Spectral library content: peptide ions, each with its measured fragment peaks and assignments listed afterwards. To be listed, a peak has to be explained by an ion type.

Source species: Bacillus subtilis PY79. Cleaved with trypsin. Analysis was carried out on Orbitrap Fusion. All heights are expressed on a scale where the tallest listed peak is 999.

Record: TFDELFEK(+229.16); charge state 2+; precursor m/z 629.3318
102.055,91 "E immonium"
120.081,280 "F immonium"
221.129,451 "a2"
230.170,823 "intact tag"
249.124,113 "b2"
364.151,166 "b3"
376.276,999 "y1"
487.309,76 "y2-H2O"
505.320,338 "y2"
652.389,504 "y3"
765.473,186 "y4"
894.515,93 "y5"
1009.542,154 "y6"
Confidence in the match: confident, 99%

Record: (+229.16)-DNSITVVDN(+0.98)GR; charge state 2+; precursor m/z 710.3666
112.087,31 "R-NH3 immonium"
158.093,90 "y1-NH3"
175.119,192 "y1"
215.114,88 "y2-NH3"
230.171,343 "intact tag"
232.141,999 "y2"
329.158,68 "y3-H2O"
330.142,97 "y3-NH3"
345.198,187 "b1"
347.168,405 "y3"
431.246,37 "a2"
445.169,39 "y4-NH3"
459.241,88 "b2"
462.196,25 "y4"
518.279,105 "a3"
528.264,42 "b3-H2O"
546.274,236 "b3"
631.364,125 "a4"
659.359,151 "b4"
732.413,40 "a5"
742.395,131 "b5-H2O"
760.405,257 "b5"
831.480,41 "a6"
841.464,59 "b6-H2O"
859.474,102 "b6"
1073.575,39 "b8"
Confidence in the match: confident, 99%